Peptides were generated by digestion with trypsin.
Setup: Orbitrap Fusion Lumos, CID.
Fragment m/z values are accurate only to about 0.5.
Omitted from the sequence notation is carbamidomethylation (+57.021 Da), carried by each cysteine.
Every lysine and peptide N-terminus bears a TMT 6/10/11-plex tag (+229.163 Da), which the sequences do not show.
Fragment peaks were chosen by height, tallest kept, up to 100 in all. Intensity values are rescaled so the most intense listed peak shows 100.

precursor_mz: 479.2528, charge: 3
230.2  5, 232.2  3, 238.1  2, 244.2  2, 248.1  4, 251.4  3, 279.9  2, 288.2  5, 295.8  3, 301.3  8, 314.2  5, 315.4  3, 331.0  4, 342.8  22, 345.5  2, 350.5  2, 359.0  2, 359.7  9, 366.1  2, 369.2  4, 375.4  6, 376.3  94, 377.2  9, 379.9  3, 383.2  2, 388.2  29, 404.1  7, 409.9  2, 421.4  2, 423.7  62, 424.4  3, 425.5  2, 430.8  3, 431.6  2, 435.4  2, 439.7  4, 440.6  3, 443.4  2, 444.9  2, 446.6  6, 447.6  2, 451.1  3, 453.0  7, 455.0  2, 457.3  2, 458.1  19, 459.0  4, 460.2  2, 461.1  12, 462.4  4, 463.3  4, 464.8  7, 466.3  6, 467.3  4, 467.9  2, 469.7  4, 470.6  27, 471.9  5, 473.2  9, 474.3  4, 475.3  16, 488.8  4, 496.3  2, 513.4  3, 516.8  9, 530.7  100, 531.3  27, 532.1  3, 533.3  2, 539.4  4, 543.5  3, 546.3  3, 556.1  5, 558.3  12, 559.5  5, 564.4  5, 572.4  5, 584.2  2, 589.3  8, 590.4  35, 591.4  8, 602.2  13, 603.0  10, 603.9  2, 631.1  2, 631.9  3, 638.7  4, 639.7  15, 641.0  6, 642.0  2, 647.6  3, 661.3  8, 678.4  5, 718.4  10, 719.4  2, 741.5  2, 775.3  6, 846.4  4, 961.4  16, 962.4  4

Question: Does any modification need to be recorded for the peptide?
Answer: No, none.

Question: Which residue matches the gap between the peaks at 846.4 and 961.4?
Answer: The match is aspartate (D): gap 115.0, residue mass 115.0.

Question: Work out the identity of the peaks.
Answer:
* 530.7 = b8(2+)
* 376.3 = y1
* 423.7 = b6(2+)
* 590.4 = y3
* 388.2 = b5(2+)
* 475.3 = y2
* 961.4 = b7
* 558.3 = b3
* 718.4 = b4 or y5
* 377.2 = y1 13C
* 473.2 = p-H2O(3+)
* 359.7 = b4(2+) or y5(2+)
* 301.3 = b1
* 591.4 = y3 13C
* 775.3 = b5
* 572.4 = y3-H2O
* 962.4 = b7 13C
* 846.4 = b6

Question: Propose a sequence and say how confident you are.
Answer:
- APCCGADVK 99%

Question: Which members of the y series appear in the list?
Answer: y1, y2 and y3.